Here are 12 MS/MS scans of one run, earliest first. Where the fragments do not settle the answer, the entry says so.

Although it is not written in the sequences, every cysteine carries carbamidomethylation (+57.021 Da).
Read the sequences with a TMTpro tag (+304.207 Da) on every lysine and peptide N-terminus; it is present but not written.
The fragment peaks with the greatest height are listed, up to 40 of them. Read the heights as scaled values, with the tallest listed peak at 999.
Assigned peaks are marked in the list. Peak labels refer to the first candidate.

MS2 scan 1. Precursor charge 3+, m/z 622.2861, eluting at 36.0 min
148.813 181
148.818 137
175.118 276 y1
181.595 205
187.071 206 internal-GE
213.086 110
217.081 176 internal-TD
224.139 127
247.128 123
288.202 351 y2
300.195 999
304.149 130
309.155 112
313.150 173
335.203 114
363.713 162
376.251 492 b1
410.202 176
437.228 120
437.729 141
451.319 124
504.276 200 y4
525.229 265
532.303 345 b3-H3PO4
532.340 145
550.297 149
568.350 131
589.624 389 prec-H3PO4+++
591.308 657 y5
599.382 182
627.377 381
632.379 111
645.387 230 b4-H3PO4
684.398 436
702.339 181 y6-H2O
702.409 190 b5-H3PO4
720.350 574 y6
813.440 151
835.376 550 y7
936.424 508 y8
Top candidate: ASS(+79.97)LGETDESSELR
Match probability: 0.70
Runners-up: AS(+79.97)SLGETDESSELR (0.25)

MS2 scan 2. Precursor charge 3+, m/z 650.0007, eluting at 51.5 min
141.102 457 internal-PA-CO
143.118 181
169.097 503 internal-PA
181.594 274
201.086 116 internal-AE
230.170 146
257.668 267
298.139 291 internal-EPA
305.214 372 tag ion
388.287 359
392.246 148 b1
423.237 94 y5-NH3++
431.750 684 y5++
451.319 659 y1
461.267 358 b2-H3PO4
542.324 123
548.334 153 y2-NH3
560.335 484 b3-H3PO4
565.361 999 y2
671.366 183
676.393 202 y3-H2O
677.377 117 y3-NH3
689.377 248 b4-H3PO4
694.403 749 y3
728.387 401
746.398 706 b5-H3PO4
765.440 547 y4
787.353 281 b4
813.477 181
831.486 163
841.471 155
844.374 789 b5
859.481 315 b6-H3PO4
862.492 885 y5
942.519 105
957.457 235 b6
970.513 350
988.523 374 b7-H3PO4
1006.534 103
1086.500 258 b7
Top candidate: SS(+79.97)VEGLEPAENK
Match probability: 0.98
Precursor mass error: -2.3 ppm; Intensity explained: 79%; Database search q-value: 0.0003

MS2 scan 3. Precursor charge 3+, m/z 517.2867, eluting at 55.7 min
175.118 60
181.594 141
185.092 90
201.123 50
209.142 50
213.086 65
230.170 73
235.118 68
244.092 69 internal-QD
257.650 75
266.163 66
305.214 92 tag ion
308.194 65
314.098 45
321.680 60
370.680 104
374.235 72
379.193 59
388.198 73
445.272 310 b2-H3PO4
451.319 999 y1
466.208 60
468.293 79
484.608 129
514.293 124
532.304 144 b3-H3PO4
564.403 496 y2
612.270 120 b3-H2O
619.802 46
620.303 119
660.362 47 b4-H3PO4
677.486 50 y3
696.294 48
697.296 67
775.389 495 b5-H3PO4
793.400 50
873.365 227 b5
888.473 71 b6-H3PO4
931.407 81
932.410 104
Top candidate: S(+79.97)ASQDLIK
Match probability: 0.95
Precursor mass error: -1.7 ppm; Intensity explained: 60%; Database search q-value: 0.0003

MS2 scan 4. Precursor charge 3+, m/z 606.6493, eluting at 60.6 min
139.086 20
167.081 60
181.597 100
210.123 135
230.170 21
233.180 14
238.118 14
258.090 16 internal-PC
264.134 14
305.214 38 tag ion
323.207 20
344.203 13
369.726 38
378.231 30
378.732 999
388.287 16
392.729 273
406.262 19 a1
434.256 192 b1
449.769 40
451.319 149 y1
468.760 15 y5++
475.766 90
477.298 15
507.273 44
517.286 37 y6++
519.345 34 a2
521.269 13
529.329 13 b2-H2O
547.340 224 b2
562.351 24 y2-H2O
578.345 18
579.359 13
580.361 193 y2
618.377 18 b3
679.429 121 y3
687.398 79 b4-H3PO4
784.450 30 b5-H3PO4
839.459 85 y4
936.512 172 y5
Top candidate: EIAS(+79.97)PPCVEK
Match probability: 0.99
Precursor mass error: -1.7 ppm; Intensity explained: 42%; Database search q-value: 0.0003

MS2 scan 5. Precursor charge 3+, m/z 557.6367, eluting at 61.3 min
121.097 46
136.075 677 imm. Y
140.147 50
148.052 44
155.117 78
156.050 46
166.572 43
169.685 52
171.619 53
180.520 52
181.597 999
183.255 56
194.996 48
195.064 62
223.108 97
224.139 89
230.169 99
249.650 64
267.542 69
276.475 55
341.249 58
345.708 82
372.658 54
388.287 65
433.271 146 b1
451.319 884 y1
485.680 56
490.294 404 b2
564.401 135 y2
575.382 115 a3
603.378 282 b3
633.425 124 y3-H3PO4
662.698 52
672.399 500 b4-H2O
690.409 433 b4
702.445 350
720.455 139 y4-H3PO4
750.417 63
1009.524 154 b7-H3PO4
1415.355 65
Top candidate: QGLSYSS(+79.97)LK
Match probability: 0.80
Runners-up: QGLSYS(+79.97)SLK (0.20)

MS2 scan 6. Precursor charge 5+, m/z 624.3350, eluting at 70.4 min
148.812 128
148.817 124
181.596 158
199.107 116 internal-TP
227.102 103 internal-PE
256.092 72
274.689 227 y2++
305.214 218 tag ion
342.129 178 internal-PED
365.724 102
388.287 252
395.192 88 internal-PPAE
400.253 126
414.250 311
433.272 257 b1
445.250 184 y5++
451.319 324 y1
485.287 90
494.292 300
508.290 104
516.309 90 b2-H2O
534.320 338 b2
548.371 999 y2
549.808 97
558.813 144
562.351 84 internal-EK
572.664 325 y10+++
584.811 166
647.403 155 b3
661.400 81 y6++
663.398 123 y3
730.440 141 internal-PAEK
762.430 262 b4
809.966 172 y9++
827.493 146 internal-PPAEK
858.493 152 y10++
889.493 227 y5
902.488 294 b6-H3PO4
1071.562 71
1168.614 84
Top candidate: QTLDAS(+79.97)LTSTPPAEKPEDPK
Match probability: 0.95
Precursor mass error: -2.5 ppm; Intensity explained: 69%; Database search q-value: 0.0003

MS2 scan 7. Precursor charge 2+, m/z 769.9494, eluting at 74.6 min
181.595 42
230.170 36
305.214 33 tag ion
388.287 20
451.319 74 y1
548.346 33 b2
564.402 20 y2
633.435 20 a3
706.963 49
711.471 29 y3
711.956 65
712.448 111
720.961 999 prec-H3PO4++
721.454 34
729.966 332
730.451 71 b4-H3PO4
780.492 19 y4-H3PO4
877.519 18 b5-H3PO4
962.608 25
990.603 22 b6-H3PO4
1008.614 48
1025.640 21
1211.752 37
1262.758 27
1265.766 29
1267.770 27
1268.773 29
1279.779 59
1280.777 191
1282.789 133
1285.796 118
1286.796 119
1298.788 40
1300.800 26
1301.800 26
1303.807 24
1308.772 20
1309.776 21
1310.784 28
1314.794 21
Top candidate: SRLS(+79.97)FLK
Match probability: 0.98
Precursor mass error: -2.3 ppm; Intensity explained: 43%; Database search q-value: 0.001

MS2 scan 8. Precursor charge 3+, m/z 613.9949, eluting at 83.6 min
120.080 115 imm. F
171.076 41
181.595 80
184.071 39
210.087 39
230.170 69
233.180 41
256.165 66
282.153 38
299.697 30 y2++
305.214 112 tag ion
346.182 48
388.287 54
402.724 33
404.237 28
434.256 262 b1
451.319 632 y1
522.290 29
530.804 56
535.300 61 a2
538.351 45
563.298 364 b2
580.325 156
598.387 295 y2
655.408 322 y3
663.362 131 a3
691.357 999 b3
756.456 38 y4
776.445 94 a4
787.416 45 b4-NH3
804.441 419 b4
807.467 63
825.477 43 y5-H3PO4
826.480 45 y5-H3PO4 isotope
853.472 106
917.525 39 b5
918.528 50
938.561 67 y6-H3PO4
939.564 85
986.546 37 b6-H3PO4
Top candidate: EEQLLS(+79.97)TGFK
Match probability: 0.98
Precursor mass error: -2.6 ppm; Intensity explained: 78%; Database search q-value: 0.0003

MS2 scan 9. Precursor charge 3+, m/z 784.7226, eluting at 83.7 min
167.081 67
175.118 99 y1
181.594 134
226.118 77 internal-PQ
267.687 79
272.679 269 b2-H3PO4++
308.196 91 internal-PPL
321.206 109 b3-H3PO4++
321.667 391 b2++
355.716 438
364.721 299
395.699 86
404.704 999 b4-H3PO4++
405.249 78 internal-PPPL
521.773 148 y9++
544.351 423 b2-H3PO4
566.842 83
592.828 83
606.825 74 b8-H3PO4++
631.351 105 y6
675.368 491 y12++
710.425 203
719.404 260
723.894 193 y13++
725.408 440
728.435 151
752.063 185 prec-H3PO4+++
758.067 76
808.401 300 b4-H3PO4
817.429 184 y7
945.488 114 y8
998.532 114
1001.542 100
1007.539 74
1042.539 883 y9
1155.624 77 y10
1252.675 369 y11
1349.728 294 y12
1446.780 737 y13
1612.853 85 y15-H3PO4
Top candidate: RT(+79.97)PS(+79.97)PPPLPQWTQGVAR
Match probability: 0.99
Precursor mass error: -2.3 ppm; Intensity explained: 72%; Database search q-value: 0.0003

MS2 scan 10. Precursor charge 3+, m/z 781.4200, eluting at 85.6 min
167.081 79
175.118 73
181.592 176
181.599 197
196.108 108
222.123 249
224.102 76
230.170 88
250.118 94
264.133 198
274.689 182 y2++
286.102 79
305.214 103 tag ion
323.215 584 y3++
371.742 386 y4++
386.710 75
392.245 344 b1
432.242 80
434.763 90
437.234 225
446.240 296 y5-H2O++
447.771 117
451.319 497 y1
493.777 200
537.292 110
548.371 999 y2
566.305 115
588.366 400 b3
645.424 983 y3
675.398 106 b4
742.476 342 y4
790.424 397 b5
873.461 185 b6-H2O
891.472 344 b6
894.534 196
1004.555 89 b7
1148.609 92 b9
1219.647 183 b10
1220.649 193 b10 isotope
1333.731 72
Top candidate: SPVSDTLSGALTS(+79.97)PPPK
Match probability: 0.85
Runners-up: SPVSDTLSGALT(+79.97)SPPPK (0.15)
Precursor mass error: -1.9 ppm; Intensity explained: 71%

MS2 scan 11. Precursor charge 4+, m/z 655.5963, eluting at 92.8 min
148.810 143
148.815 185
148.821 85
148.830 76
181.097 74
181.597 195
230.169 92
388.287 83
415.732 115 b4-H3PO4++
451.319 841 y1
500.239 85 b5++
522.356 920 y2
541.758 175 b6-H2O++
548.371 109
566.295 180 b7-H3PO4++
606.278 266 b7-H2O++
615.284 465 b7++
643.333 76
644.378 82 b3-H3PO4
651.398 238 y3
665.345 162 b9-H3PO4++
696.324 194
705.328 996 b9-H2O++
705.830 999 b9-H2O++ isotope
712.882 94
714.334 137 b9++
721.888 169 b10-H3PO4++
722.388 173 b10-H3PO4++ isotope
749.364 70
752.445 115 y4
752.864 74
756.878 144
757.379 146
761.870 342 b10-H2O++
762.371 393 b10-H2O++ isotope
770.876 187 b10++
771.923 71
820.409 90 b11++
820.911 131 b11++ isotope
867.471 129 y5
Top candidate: RNS(+79.97)WATEPTLVLDTEAK
Match probability: 0.98
Precursor mass error: -1.6 ppm; Intensity explained: 79%; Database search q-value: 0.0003

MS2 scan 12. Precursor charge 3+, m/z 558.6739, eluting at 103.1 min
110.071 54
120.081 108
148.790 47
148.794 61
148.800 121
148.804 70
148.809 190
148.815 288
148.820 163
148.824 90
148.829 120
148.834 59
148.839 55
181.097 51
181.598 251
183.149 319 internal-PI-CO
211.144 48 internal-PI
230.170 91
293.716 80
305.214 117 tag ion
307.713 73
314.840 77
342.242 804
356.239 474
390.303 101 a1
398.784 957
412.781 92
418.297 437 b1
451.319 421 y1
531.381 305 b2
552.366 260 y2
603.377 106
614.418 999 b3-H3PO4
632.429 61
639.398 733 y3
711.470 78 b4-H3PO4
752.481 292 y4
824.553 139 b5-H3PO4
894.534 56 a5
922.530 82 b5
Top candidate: LLT(+79.97)PIISTK
Match probability: 0.99
Precursor mass error: -1.6 ppm; Intensity explained: 49%; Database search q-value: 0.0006

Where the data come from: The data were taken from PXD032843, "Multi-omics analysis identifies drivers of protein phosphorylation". The sample was prepared from Mus musculus. Urea lysis, reduction/alkylation, Lys-C/trypsin digestion, TMT16plex (heart, kidney) or TMT11plex (liver) labelling with pooled reference channel, Fe-NTA phosphopeptide enrichment; nanoLC on Orbitrap Eclipse/Lumos, SPS-MS3, FAIMS. Protease: trypsin. Precursors were fragmented using HCD.